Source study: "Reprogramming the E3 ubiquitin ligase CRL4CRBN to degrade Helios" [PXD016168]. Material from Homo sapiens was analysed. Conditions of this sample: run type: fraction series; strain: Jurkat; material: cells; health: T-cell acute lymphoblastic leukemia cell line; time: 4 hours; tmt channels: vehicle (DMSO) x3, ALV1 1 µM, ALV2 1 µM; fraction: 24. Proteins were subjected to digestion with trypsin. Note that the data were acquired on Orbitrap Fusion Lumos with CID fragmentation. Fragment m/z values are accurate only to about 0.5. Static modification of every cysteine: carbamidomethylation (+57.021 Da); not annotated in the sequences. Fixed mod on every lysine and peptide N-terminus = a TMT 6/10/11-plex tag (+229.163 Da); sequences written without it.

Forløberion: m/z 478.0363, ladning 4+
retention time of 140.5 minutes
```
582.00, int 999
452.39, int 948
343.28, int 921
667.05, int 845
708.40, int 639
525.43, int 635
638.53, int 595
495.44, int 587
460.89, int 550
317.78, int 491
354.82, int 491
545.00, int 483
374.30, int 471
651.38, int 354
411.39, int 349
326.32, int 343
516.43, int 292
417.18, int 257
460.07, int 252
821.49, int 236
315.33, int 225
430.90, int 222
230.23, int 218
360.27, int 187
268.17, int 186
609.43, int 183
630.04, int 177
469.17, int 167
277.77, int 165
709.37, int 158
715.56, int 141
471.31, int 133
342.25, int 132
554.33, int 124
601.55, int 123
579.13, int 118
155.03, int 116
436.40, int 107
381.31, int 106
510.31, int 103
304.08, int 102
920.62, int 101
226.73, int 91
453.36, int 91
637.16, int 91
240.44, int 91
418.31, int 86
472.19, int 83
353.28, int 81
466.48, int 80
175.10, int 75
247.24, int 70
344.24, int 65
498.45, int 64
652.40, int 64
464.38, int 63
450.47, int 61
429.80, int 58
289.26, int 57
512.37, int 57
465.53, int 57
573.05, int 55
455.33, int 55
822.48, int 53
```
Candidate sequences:
- LHPGLLEVLGPHLER (secure, 99%)
Molecular formula: C85[13C]4H146N23[15N]O22
Calculated monoisotopic mass: 1908.1148 Da
Error: +0.7 ppm
Bonds covered: 14 of 14
Protein: Torsin-3A (TOR3A, Q9H497)
Observed mass: 1908.116 Da
Stretches of unproven order: none
Peak annotations: 175.10: y1 | 304.08: y2 | 417.18: y3 | 554.33: y4 | 277.77: y4^2 | 651.38: y5 | 326.32: y5^2 | 708.40: y6 | 354.82: y6^2 | 821.49: y7 | 411.39: y7^2 | 920.62: y8 | 460.89: y8^2 | 525.43: y9^2 | 582.00: y10^2 | 638.53: y11^2 | 667.05: y12^2 | 715.56: y13^2 | 343.28: b1 | 289.26: b3^2 | 317.78: b4^2 | 374.30: b5^2 | 430.90: b6^2 | 495.44: b7^2 | 545.00: b8^2 | 601.55: b9^2 | 630.04: b10^2 | 516.43: y9-H2O^2 | 315.33: a1 | 452.39: a2 | 418.31: y3 M+1 | 652.40: y5 M+1 | 709.37: y6 M+1 | 822.48: y7 M+1